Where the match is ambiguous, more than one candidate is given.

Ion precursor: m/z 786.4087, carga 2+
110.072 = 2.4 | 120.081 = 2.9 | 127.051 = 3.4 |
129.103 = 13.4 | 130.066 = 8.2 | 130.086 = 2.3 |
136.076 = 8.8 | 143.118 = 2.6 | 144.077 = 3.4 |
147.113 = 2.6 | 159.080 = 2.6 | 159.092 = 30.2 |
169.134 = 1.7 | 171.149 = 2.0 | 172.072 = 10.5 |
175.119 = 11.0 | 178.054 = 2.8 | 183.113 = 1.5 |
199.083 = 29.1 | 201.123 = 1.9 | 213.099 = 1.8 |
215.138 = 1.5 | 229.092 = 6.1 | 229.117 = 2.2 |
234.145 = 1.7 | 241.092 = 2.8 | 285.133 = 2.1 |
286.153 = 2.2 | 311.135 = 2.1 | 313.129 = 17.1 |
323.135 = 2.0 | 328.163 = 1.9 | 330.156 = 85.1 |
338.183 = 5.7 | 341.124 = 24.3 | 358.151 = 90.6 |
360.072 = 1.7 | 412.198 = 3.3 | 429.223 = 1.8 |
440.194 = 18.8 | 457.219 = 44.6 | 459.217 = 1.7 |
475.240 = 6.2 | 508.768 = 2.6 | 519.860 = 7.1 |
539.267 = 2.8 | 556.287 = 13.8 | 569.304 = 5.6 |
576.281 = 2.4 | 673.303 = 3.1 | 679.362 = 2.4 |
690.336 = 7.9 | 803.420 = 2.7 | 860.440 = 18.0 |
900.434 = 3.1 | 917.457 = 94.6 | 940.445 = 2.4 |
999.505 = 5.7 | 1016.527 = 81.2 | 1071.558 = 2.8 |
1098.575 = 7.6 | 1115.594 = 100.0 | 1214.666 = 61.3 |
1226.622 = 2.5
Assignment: [+57.0215]-NWVVVGGLNTHYR (70%)
Assignments: y10 (1115.594); y8 (917.457); b2 (358.151); a2 (330.156); y9 (1016.527); y11 (1214.666); b3 (457.219); Imm-W (159.092); b2-NH3 (341.124); b3-NH3 (440.194); y7 (860.440); b4 (556.287); y1 (175.119); b1 (172.072); Imm-Y (136.076); y5 (690.336); y10-NH3 (1098.575); y3 (475.240); y9-NH3 (999.505); y2 (338.183); a1 (144.077); y8-NH3 (900.434); y5-NH3 (673.303); b4-NH3 (539.267); y6 (803.420); y9++ (508.768); Imm-H (110.072); int(WV) (286.153); a3 (429.223)

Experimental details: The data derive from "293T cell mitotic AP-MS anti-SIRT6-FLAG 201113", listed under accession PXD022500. The origin of the sample is Homo sapiens. Sample details: strain: HEK293T; material: cells; treatment: paclitaxel (mitotic arrest); time: mitosis; medium: DMEM with 10% fetal bovine serum; extract: anti-FLAG immunoprecipitation, in-gel digest. Peptides were generated by digestion with trypsin. The peptide ions were fragmented by HCD; the mass spectrometer was Q Exactive HF.